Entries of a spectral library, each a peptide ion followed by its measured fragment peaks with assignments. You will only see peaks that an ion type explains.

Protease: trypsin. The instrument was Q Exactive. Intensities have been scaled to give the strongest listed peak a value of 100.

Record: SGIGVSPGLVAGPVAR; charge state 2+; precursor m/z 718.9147
175.12 20 y1
187.11 2 internal VS
244.13 4 internal GVS
258.14 7 b3
315.17 15 b4
386.24 4 a5
414.23 2 b5
499.30 7 y5
570.34 15 y6
669.41 12 y7
839.51 5 y9
936.56 100 y10
1023.59 81 y11
1179.69 13 y13
Reliability: very strong

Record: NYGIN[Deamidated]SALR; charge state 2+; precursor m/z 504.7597
136.08 54 imm. Y
158.09 6 y1-NH3
175.12 39 y1
250.12 52 a2
261.09 2 b2-NH3
278.11 15 b2
335.13 6 b3
446.27 39 y4
561.30 31 y5
674.38 11 y6
731.40 100 y7
Reliability: very strong

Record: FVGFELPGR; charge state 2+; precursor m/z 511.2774
175.12 10 y1
177.10 4 internal GF-CO
205.10 3 internal GF
219.15 53 a2
247.14 10 b2
304.16 4 b3
312.17 12 y3-NH3
329.19 12 y3
334.14 3 internal GFE
442.28 17 y4
571.32 15 y5
718.38 7 y6
775.41 100 y7
874.47 6 y8
Reliability: very strong

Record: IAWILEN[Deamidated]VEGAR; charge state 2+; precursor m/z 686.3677
157.13 6 a2
159.09 67 imm. W
175.12 21 y1
185.13 10 b2
227.18 5 internal IL
258.12 5 internal AW
303.18 6 y3
371.21 28 b3
531.29 20 y5
646.32 16 y6
775.36 35 y7
888.44 100 y8
1001.53 37 y9
1187.61 9 y10
Reliability: very strong